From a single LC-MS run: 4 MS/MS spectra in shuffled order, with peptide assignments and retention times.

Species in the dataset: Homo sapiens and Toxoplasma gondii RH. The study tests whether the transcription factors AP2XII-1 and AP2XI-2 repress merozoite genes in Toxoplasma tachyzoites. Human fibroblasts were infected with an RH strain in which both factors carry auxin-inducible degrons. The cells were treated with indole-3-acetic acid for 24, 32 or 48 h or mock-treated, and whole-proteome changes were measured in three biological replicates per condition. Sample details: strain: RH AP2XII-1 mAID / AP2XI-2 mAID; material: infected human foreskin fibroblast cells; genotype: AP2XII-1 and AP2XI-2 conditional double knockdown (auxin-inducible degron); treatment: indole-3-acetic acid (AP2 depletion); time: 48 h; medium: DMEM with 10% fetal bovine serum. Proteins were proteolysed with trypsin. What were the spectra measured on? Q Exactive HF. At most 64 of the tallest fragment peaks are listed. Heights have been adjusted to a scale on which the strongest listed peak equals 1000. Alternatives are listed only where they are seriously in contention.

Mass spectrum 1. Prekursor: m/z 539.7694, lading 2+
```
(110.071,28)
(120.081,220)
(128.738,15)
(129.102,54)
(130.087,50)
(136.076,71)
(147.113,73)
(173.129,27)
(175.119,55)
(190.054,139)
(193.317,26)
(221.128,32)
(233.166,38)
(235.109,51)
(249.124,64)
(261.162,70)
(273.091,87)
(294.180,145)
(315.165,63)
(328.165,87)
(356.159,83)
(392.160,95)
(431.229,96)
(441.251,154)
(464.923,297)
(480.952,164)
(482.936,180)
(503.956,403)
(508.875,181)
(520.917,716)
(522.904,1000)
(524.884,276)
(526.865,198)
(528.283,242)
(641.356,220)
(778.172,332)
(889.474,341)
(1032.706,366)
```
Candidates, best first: {"(+42.01)-M(+15.99)TFLSFFK": "near certain"}
Labelled peaks:
- Imm-F, 120.081
- y1-H2O, 129.102
- y1-NH3, 130.087
- y1, 147.113
- b1, 190.054
- b2-H2O, 273.091
- y2, 294.180
- y3, 441.251
- y4, 528.283
- y5, 641.356
- y7, 889.474
Eluted at 291.4 min

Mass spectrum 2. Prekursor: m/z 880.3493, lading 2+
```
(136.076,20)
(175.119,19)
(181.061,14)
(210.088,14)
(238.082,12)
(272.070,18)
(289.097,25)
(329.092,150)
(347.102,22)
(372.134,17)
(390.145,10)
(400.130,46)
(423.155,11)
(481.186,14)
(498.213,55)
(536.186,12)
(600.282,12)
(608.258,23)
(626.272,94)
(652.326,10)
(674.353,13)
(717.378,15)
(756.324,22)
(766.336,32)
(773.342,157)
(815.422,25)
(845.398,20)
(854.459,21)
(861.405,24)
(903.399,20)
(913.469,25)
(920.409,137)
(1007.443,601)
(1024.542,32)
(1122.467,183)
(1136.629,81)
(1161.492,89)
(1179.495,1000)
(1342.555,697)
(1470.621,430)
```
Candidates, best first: {"EC(+57.02)GAYGDSFFQC(+57.02)YR": "near certain"}
Labelled peaks:
- Imm-Y, 136.076
- y1, 175.119
- b2-H2O, 272.070
- int(QC(+57.02)), 289.097
- b3-H2O, 329.092
- b3, 347.102
- b4-H2O, 400.130
- int(YGDS), 423.155
- y3-NH3, 481.186
- y3, 498.213
- y4-H2O, 608.258
- y4, 626.272
- y5, 773.342
- y6, 920.409
- y7, 1007.443
- y8, 1122.467
- y9-H2O, 1161.492
- y9, 1179.495
- y10, 1342.555
- y12, 1470.621
Eluted at 114.0 min

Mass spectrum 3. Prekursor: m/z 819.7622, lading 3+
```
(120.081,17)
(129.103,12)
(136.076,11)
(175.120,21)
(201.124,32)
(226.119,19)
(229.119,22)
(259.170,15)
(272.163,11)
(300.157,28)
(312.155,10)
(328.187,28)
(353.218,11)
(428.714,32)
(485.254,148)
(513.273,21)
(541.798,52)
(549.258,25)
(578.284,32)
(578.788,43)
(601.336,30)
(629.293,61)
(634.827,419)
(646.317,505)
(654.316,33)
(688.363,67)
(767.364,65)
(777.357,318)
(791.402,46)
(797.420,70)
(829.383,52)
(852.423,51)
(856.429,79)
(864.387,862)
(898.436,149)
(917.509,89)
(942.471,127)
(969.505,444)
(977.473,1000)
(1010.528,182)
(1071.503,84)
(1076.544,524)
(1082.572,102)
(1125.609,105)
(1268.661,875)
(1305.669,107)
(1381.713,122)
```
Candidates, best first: {"LPSRDEVTAIADLVLSMPTSGER": "near certain"}
Labelled peaks:
- y1, 175.120
- int(VT), 201.124
- int(EV), 229.119
- int(VTA), 272.163
- int(IAD), 300.157
- int(DLV), 328.187
- b9++, 485.254
- b10++, 541.798
- y5, 549.258
- y6-NH3, 629.293
- b12++, 634.827
- y6, 646.317
- y7, 777.357
- b7, 797.420
- y8, 864.387
- b9, 969.505
- y9, 977.473
- y10, 1076.544
- b10, 1082.572
- b12, 1268.661
- b13, 1381.713
Eluted at 326.9 min

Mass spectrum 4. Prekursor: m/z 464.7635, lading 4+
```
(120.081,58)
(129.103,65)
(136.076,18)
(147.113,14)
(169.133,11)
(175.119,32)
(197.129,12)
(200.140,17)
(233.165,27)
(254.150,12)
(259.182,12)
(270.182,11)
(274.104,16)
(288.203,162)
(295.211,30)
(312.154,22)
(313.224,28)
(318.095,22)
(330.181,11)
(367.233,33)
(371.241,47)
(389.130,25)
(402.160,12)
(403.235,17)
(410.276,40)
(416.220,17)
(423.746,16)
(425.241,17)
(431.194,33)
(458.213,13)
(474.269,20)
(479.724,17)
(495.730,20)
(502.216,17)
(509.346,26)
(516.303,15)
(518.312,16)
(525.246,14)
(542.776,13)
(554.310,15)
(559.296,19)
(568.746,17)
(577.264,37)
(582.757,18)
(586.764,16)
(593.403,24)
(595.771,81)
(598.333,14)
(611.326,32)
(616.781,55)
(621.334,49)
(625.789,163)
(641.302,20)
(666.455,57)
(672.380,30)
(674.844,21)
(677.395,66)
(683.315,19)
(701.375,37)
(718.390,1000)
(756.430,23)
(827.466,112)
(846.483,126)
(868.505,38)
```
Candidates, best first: {"AKLPVDSDALKPFADLR": "near certain"}
Labelled peaks:
- Imm-F, 120.081
- y1, 175.119
- b4-NH3++, 197.129
- b2, 200.140
- int(SDA), 274.104
- y2, 288.203
- b3-H2O, 295.211
- int(PVD), 312.154
- b3, 313.224
- int(DSD), 318.095
- int(DSDA), 389.130
- y3, 403.235
- b4, 410.276
- y7++, 423.746
- int(LPVD), 425.241
- int(PFAD), 431.194
- y4, 474.269
- b5, 509.346
- y5, 621.334
- y6, 718.390
- y7, 846.483
Eluted at 160.1 min